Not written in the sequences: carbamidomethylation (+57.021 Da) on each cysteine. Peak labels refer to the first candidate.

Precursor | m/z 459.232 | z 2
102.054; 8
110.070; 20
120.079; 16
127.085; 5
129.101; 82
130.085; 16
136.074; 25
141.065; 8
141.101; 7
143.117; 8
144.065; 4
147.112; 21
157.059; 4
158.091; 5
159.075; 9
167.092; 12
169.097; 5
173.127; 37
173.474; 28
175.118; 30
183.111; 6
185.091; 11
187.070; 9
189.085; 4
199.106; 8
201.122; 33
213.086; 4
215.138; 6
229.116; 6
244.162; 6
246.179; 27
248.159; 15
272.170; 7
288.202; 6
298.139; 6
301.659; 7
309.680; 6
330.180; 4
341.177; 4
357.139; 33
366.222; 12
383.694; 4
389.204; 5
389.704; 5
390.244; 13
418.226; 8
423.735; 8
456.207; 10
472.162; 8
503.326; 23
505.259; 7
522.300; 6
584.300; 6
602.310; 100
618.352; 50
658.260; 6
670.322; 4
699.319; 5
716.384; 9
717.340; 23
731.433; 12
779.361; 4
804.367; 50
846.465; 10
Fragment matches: y1-H2O 129.101, y1-NH3 130.085, y1 147.112, a2 173.127, b2-H2O 183.111, b2 201.122, y2 246.179, b3-H2O 298.139, y6++ 301.659, DPSG internal 357.139, y4 418.226, PSGDV internal 456.207, y5 505.259, y6-H2O 584.300, y6 602.310, y7 717.340, y8 804.367
Assignment: ISDPSGDVK
Match confidence: secure, 99%
Mods: none | Formula: C38H64N10O16 | Explained intensity: 50% | Protein's organism: Labeo rohita | Measured neutral mass: 916.449 Da

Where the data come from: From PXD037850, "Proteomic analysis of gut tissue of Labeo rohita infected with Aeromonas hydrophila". The sample was prepared from Labeo rohita. Conditions of this sample: material: intestine tissue; treatment: vehicle (PBS injection); time: 48 hours post infection. Enzyme: trypsin. Mass spectrometer Orbitrap Fusion, fragmentation HCD.